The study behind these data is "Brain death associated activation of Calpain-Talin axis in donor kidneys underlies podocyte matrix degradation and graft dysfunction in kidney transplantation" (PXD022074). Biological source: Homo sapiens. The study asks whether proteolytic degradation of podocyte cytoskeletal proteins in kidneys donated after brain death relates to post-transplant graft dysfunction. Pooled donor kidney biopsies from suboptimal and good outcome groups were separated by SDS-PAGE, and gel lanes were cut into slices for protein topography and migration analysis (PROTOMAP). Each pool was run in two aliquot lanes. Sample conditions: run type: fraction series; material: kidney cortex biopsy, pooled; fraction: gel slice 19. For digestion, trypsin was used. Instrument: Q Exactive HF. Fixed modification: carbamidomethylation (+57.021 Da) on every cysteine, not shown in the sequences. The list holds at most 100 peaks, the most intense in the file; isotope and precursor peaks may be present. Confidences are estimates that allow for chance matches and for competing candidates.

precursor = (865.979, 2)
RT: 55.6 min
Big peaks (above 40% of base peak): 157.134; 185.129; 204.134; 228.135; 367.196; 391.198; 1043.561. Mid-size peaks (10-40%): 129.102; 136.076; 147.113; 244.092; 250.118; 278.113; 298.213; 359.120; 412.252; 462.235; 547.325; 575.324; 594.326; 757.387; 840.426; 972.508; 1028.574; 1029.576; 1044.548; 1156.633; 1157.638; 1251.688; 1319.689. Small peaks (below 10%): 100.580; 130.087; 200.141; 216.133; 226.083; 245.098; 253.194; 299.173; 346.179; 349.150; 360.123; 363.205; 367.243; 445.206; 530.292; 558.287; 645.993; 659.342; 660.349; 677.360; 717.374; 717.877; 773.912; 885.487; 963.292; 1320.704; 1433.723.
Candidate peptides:
  AILNYIASKYNLYGK (confidence 0.99)
Mods: none | Molecular formula: C82H127N19O22 | Theoretical neutral mass: 1729.9403 Da | Share of listed intensity explained: 78% | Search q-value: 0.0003 | Measured neutral mass: 1729.943 Da
Explained peaks:
147.113  y1
204.134  y2
367.196  y3
594.326  y5
757.387  y6
885.487  y7
972.508  y8
1043.561  y9
1156.633  y10
1319.689  y11
660.349  y11^2
1433.723  y12
717.374  y12^2
773.912  y13^2
185.129  b2
298.213  b3
412.252  b4
575.324  b5
1251.688  b11
129.102  y1-H2O
130.087  y1-NH3
558.287  b5-NH3
157.134  a2
547.325  a5
200.141  int. LN-CO
216.133  int. SK
228.135  int. LN
250.118  int. NY-CO
278.113  int. NY
391.198  int. LNY
462.235  int. NYIA
136.076  imm Y
717.877  y12^2 M+1
1157.638  y10 M+1